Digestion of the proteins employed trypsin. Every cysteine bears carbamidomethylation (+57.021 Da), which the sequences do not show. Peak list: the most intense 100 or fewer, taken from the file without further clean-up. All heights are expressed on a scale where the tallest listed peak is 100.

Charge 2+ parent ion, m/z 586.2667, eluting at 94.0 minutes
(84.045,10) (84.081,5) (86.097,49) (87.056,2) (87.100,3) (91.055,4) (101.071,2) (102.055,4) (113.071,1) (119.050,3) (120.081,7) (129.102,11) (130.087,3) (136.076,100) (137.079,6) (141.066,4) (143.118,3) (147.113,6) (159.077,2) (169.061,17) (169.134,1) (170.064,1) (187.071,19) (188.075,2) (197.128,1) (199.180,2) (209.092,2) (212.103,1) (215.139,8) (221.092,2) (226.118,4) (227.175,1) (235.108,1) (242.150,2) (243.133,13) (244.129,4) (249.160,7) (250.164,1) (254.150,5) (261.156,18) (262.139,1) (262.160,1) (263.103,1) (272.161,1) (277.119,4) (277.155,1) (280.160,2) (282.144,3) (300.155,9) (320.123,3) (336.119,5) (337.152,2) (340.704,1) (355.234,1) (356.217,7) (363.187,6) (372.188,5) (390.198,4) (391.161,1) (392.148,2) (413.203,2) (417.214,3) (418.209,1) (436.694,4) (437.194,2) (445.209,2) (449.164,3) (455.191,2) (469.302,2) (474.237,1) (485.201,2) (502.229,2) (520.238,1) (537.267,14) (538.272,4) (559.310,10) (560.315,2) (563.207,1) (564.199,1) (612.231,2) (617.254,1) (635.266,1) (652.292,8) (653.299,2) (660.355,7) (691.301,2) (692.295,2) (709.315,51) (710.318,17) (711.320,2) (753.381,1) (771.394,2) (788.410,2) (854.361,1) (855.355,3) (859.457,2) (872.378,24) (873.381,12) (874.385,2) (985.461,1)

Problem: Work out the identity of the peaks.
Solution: imm. Y at 136.08, y6 at 709.32, imm. L/I at 86.10, y7 at 872.38, b2 at 187.07, y2 at 261.16, b2-H2O at 169.06, y6 isotope at 710.32, y4 at 537.27, y7 isotope at 873.38, y1-H2O at 129.10, imm. E-H2O at 84.05, b3 at 300.16, y5 at 652.29, LY-CO internal at 249.16, imm. F at 120.08, imm. Y isotope at 137.08, y1 at 147.11, imm. K-NH3 at 84.08, YGD internal at 336.12, y3-H2O at 372.19, y2-NH3 at 244.13, y3 at 390.20, FE internal at 277.12, a1 at 102.06, y7++ at 436.69, y4 isotope at 538.27, y1-NH3 at 130.09, b3-H2O at 282.14, GDFE internal at 449.16, y7-NH3 at 855.36, GDF internal at 320.12, imm. L/I isotope at 87.10, y6-NH3 at 692.30, y5 isotope at 653.30, b4-H2O at 445.21, b5-H2O at 502.23, a2 at 159.08, y7 2nd isotope at 874.39, y7++ isotope at 437.19, y6-H2O at 691.30, YG internal at 221.09, y6 2nd isotope at 711.32, b2 isotope at 188.08, imm. N at 87.06, DFE internal at 392.15, a3 at 272.16, LY internal at 277.16, y2 isotope at 262.16, DF-CO internal at 235.11, y8 at 985.46, b6 at 635.27, b2-H2O isotope at 170.06, b5 at 520.24, y7-H2O at 854.36, b6-H2O at 617.25, LY-CO internal isotope at 250.16, DF internal at 263.10, FEN internal at 391.16

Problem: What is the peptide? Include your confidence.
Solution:
1. EGLYGDFENK, 99%
Probably mixed in: IEIIQTSNAQTPVTDK/3 at m/z 586.65, with b2 at 243.13, y2 at 262.14, b3 at 356.22, y3 at 363.19, b4 at 469.30, y5 at 559.31, y6 at 660.36, y7 at 788.41, y8 at 859.46